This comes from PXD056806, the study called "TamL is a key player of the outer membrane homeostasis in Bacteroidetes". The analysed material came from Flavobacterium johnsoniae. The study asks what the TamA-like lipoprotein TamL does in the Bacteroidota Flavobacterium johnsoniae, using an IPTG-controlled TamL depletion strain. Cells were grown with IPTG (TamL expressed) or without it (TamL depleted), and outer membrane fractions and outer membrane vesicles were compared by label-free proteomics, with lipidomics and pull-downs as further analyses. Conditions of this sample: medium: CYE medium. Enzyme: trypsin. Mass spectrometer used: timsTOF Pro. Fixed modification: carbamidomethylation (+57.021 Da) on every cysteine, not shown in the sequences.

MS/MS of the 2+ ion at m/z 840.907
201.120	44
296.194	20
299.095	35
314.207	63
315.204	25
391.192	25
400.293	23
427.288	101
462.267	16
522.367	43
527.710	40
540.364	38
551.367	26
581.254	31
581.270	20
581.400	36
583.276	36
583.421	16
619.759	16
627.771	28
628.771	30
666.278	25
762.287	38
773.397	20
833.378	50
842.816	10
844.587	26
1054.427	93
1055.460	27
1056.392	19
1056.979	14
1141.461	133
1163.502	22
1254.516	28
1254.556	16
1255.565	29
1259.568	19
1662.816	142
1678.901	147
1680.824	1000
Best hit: LSIIISPSCEHCHK, probability 90%
Formula: C71H117N21O22S2 | Calculated mass: 1679.8123 Da | Share of listed intensity explained: 26% | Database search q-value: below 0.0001 | Measured neutral mass: 1679.799 Da | Stretches of unproven order: L1-S2, P7-E10, H11-K14
Marked peaks:
b2: 201.120
b3-18: 296.194
b3: 314.207
b4: 427.288
b5-18: 522.367
y8^2+: 527.710
b5: 540.364
y4: 581.254
y10^2+: 627.771
y8: 1054.427
y9: 1141.461
y10: 1254.516